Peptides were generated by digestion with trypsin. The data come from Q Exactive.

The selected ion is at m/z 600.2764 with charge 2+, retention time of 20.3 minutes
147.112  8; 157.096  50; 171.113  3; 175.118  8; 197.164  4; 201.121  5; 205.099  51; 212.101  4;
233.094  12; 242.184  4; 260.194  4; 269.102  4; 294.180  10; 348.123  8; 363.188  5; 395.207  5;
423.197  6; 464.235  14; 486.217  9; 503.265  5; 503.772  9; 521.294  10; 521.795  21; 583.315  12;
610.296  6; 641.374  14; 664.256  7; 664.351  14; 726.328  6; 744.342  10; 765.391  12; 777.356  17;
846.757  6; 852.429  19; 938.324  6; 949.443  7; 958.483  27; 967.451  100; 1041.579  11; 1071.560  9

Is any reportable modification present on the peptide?
No, none.

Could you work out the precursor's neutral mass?
M = (m/z − 1.00728) × 2 = 1198.538 Da.

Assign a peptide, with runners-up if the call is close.
1. TMDSTSLTSEK | 0.99

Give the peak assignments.
| m/z | ion |
|---|---|
| 967.451 | y9 |
| 205.099 | a2 |
| 852.429 | y8 |
| 464.235 | y4 |
| 664.351 | y6 |
| 233.094 | b2 |
| 765.391 | y7 |
| 348.123 | b3 |
| 147.112 | y1 |
| 949.443 | y9-18 |
| 201.121 | int. SL |
| 363.188 | y3 |

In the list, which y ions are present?
y1, y3, y4, y6, y7, y8 and y9.